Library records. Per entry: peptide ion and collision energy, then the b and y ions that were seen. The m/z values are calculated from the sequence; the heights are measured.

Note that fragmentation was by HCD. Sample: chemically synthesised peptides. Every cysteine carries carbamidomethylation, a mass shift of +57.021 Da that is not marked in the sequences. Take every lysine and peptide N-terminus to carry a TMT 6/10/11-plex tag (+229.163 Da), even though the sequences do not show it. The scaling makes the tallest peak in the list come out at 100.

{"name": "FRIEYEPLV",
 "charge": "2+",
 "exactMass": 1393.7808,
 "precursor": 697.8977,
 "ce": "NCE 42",
 "peakList": [[118.0863, 3, "y1"], [231.1703, 29, "y2"], [328.2231, 16, "y3"], [377.2386, 12, "b1"], [388.2368, 88, "b4^2"], [469.7685, 26, "b5^2"], [533.3397, 15, "b2"], [534.2898, 74, "b6^2"], [582.8162, 100, "b7^2"], [639.3582, 8, "b8^2"], [775.4664, 32, "b4"], [938.5297, 14, "b5"], [1067.5723, 38, "b6"]]}

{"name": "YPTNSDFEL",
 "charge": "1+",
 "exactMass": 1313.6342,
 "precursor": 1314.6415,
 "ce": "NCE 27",
 "peakList": [[393.2336, 100, "b1"], [408.2129, 2, "y3"], [490.2863, 5, "b2"], [591.3340, 16, "b3"], [705.3769, 21, "b4"], [792.4089, 17, "b5"], [825.3625, 2, "y7"], [907.4359, 86, "b6"], [922.4153, 98, "y8"], [1054.5043, 25, "b7"], [1183.5469, 53, "b8"]]}

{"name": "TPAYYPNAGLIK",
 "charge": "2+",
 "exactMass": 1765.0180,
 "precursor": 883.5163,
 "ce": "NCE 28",
 "peakList": [[331.2179, 100, "b1"], [376.2757, 46, "y1"], [471.3027, 7, "y7^2"], [489.3598, 17, "y2"], [499.3078, 16, "b3"], [552.8344, 3, "y8^2"], [602.4438, 3, "y3"], [634.3660, 8, "y9^2"], [659.4653, 15, "y4"], [662.3711, 30, "b4"], [718.4109, 19, "y11^2"], [730.5024, 7, "y5"], [825.4344, 44, "b5"], [844.5453, 4, "y6"], [941.5981, 74, "y7"], [1036.5302, 2, "b7"], [1104.6615, 18, "y8"], [1107.5673, 4, "b8"], [1164.5887, 3, "b9"], [1267.7247, 6, "y9"], [1277.6727, 6, "b10"], [1338.7620, 2, "y10"], [1390.7568, 6, "b11"], [1435.8147, 31, "y11"]]}

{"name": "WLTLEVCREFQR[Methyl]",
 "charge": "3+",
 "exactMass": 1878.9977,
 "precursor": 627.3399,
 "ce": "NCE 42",
 "peakList": [[189.1346, 100, "y1"], [317.1932, 9, "y2"], [375.2063, 7, "y5^2"], [416.2495, 38, "b1"], [464.2616, 24, "y3"], [504.7558, 26, "y7^2"], [529.3336, 30, "b2"], [593.3042, 26, "y4"], [625.8192, 6, "y9^2"], [630.3813, 57, "b3"], [644.3577, 8, "b8^2"], [676.3430, 9, "y10^2"], [708.8790, 6, "b9^2"], [732.8850, 19, "y11^2"], [743.4653, 20, "b4"], [872.5079, 36, "b5"], [971.5764, 6, "b6"]]}

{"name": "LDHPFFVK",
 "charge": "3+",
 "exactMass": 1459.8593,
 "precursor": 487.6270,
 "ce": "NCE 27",
 "peakList": [[298.1737, 11, "b3^2"], [346.7001, 9, "b4^2"], [376.2757, 29, "y1"], [385.2441, 2, "y4^2"], [420.2343, 35, "b5^2"], [433.7705, 71, "y5^2"], [458.2812, 24, "b2"], [475.3441, 41, "y2"], [493.7685, 21, "b6^2"], [543.3027, 5, "b7^2"], [595.3401, 100, "b3"], [622.4125, 76, "y3"], [769.4810, 16, "y4"], [866.5338, 3, "y5"]]}

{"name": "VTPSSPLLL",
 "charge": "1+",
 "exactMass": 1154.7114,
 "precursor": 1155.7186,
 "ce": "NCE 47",
 "peakList": [[245.1860, 4, "y2"], [329.2386, 100, "b1"], [358.2700, 3, "y3"], [430.2863, 37, "b2"], [527.3391, 1, "b3"], [542.3548, 2, "y5"], [614.3711, 7, "b4"], [629.3868, 1, "y6"], [701.4031, 3, "b5"]]}

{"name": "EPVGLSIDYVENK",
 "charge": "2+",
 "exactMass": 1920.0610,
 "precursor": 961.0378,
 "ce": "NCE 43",
 "peakList": [[359.2128, 100, "b1"], [376.2757, 27, "y1"], [456.2656, 26, "b2"], [490.3187, 38, "y2"], [555.3340, 19, "b3"], [612.3555, 29, "b4"], [619.3613, 29, "y3"], [718.4297, 14, "y4"], [725.4395, 16, "b5"], [812.4716, 15, "b6"], [881.4930, 20, "y5"], [925.5556, 3, "b7"], [996.5200, 11, "y6"], [1040.5825, 23, "b8"], [1109.6040, 4, "y7"], [1196.6360, 7, "y8"], [1203.6459, 5, "b9"], [1309.7201, 2, "y9"], [1366.7416, 5, "y10"], [1562.8628, 4, "y12"]]}

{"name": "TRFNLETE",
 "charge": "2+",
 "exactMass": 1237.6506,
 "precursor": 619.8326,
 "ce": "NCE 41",
 "peakList": [[148.0604, 89, "y1"], [249.1081, 70, "y2"], [331.2179, 19, "b1"], [374.7188, 89, "b4^2"], [431.2608, 30, "b5^2"], [487.3190, 15, "b2"], [495.7821, 100, "b6^2"], [546.3060, 22, "b7^2"], [634.3874, 15, "b3"], [748.4304, 56, "b4"], [861.5144, 22, "b5"], [908.4472, 22, "y7"], [990.5570, 33, "b6"]]}

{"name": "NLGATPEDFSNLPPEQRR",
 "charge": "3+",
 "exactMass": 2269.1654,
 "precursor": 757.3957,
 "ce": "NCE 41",
 "peakList": [[175.1190, 47, "y1"], [230.1430, 16, "y3^2"], [331.2201, 2, "y2"], [343.1906, 12, "y5^2"], [344.2131, 40, "b1"], [391.7170, 32, "y6^2"], [448.2591, 5, "y7^2"], [457.2972, 18, "b2"], [459.2786, 10, "y3"], [514.3187, 36, "b3"], [548.7965, 4, "y9^2"], [585.3558, 59, "b4"], [622.3307, 27, "y10^2"], [679.8442, 5, "y11^2"], [685.3740, 14, "y5"], [686.4034, 100, "b5"], [782.4268, 31, "y6"], [792.8919, 4, "y13^2"], [895.5108, 3, "y7"], [912.4988, 11, "b7"], [963.9871, 3, "y17^2"], [1027.5258, 31, "b8"], [1174.5941, 2, "b9"], [1375.6691, 3, "b11"]]}

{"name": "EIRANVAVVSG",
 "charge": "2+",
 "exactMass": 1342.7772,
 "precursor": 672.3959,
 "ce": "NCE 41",
 "peakList": [[163.0713, 17, "y2"], [262.1397, 2, "y3"], [359.2128, 11, "b1"], [407.2426, 23, "b5^2"], [456.7769, 30, "b6^2"], [472.2969, 8, "b2"], [492.2954, 100, "b7^2"], [541.8296, 32, "b8^2"], [591.3638, 5, "b9^2"], [628.3979, 3, "b3"], [634.8798, 1, "b10^2"], [699.4351, 1, "b4"], [813.4780, 7, "b5"], [872.4948, 1, "y9"], [912.5464, 9, "b6"], [983.5836, 28, "b7"], [985.5789, 8, "y10"], [1082.6520, 9, "b8"]]}

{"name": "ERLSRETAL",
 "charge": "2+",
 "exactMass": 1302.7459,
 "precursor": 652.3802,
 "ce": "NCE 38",
 "peakList": [[132.1019, 11, "y1"], [203.1390, 24, "y2"], [304.1867, 7, "y3"], [359.2128, 33, "b1"], [436.2692, 82, "b5^2"], [473.2774, 91, "y8^2"], [500.7905, 60, "b6^2"], [515.3139, 29, "b2"], [551.3143, 47, "b7^2"], [586.8329, 100, "b8^2"], [589.3304, 11, "y5"], [628.3979, 4, "b3"], [676.3624, 29, "y6"], [715.4300, 7, "b4"], [789.4465, 44, "y7"], [945.5476, 16, "y8"]]}

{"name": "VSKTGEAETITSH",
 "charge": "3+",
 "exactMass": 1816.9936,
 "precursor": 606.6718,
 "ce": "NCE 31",
 "peakList": [[156.0768, 100, "y1"], [243.1088, 48, "y2"], [329.2386, 3, "b1"], [344.1565, 25, "y3"], [387.2679, 4, "b3^2"], [437.7917, 3, "b4^2"], [457.2405, 4, "y4"], [530.8238, 13, "b6^2"], [558.2882, 4, "y5"], [566.3423, 10, "b7^2"], [630.8636, 45, "b8^2"], [681.3875, 97, "b9^2"], [737.9295, 70, "b10^2"], [788.4534, 80, "b11^2"], [831.9694, 56, "b12^2"]]}

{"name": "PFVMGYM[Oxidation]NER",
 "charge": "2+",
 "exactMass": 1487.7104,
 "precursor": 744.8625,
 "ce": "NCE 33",
 "peakList": [[175.1190, 100, "y1"], [304.1616, 7, "y2"], [327.2230, 6, "b1"], [418.2045, 11, "y3"], [474.2914, 67, "b2"], [573.3598, 78, "b3"], [704.4003, 61, "b4"], [761.4218, 52, "b5"], [785.3246, 10, "y6"], [916.3652, 14, "y7"], [924.4851, 42, "b6"], [1015.4336, 7, "y8"], [1071.5205, 5, "b7"], [1162.5020, 5, "y9"], [1185.5634, 4, "b8"]]}

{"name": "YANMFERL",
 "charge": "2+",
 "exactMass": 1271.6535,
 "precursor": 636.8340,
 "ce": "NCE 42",
 "peakList": [[132.1019, 4, "y1"], [288.2030, 32, "y2"], [393.2336, 32, "b1"], [417.2456, 4, "y3"], [464.2707, 25, "b2"], [564.3140, 4, "y4"], [571.2867, 5, "b7^2"], [578.3136, 100, "b3"], [695.3545, 4, "y5"], [709.3541, 49, "b4"], [809.3975, 3, "y6"], [856.4225, 13, "b5"], [880.4346, 11, "y7"], [985.4651, 10, "b6"]]}